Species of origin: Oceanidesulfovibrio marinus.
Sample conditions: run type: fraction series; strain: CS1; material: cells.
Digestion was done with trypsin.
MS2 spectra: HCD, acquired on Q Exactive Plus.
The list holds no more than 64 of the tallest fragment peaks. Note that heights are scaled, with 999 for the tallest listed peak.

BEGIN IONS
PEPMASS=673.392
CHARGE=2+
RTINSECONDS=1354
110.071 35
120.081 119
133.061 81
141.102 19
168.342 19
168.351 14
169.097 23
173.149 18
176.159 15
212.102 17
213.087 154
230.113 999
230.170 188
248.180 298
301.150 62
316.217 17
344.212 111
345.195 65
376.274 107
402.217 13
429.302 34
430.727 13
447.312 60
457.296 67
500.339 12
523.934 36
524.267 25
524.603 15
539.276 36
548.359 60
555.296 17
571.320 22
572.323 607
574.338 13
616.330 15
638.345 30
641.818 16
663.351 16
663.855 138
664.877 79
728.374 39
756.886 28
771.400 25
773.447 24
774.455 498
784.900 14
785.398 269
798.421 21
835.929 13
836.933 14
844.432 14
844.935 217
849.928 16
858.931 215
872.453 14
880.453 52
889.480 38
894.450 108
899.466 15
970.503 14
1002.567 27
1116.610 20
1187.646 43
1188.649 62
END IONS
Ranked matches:
#1 [TMT6plex]-NLDPETAK[TMT6plex] (prob. 0.99)
Chemical formula: C53[13C]8H102N12[15N]2O19; Monoisotopic mass: 1344.7655 Da; Intensity explained: 36%; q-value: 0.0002; Protein: Flagellar motor switch protein FliG (fliG, A0A6P1ZDN9); Residues: 85-92; Species: Oceanidesulfovibrio marinus; Observed mass: 1344.769 Da
Identified fragments: y1 at 376.274, y2 at 447.312, y3 at 548.359, y5 at 774.455, y6 at 889.480, y7 at 1002.567, b1 at 344.212, b2 at 457.296, b3 at 572.323, b5 at 798.421, b6 at 899.466, b7 at 970.503, y6-NH3 at 872.453, b3-NH3 at 555.296, a1 at 316.217, a2 at 429.302, precursor-NH3^2 at 664.877, intact tag at 230.170